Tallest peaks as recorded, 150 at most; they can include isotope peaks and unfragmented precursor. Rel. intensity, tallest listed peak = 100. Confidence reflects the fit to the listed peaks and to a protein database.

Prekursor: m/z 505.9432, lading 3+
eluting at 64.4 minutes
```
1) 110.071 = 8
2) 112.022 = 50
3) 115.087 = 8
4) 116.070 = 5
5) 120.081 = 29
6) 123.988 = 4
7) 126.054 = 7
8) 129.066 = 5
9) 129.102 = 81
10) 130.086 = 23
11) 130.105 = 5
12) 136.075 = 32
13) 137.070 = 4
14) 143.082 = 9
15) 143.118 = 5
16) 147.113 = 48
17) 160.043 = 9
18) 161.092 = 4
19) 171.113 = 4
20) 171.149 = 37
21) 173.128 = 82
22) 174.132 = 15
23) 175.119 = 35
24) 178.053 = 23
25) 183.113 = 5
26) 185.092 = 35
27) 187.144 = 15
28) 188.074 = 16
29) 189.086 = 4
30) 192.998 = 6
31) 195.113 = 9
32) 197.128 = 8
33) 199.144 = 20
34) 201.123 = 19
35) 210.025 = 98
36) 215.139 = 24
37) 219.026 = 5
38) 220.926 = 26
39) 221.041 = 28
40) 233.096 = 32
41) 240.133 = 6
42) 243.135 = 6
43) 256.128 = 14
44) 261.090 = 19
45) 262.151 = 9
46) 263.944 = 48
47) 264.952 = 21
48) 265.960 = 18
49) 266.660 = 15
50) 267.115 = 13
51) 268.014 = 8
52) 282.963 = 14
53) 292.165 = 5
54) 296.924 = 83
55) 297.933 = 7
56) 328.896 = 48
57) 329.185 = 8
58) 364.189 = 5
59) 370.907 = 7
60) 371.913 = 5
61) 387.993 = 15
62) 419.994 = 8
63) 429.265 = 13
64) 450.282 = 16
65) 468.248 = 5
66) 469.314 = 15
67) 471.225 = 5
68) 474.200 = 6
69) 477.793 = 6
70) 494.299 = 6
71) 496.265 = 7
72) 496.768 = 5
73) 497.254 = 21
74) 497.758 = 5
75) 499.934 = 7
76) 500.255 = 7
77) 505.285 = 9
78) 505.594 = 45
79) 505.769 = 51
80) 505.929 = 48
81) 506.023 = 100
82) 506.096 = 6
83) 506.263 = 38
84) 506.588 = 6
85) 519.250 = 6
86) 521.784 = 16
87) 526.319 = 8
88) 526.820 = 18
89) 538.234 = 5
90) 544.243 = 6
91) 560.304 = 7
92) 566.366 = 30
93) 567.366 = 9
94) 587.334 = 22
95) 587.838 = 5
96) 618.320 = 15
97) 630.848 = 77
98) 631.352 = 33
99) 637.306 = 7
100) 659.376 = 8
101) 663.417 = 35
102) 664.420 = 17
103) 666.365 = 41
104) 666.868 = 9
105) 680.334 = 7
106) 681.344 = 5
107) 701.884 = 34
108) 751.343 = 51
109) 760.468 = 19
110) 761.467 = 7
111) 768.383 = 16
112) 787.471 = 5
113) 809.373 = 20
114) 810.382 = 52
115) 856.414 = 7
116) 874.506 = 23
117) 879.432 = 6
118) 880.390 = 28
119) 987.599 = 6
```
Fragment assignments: 175.119 -> y1, 185.092 -> b2, 256.128 -> b3, 494.299 -> y8(2+), 499.934 -> parent-18(3+), 587.334 -> y10(2+), 587.838 -> y10(2+) isotope, 630.848 -> y11(2+), 631.352 -> y11(2+) isotope, 659.376 -> y5, 666.365 -> y12(2+), 666.868 -> y12(2+) isotope, 701.884 -> y13(2+), 787.471 -> y6, 874.506 -> y7, 987.599 -> y8
Assignment: [+42.0106]-AAASGELSKNELKR, probability 0.99
PTMs: acetylation on the N-terminus | Calculated monoisotopic mass: 1514.8053 Da | Mass error: +1.6 ppm | Share of listed intensity explained: 15% | Bond coverage: 9 of 13 | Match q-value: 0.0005 | Organism: Drosophila melanogaster | Observed mass: 1514.808 Da | Order not shown by the fragments: G5-E6, N10-K13

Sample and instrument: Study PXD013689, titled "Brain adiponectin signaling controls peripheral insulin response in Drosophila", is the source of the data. The sample derives from Drosophila melanogaster. Sample details: material: whole larvae lysate; extract: anti-Myc immunoprecipitation. The proteins were cleaved with trypsin. The measurements were made on Q Exactive.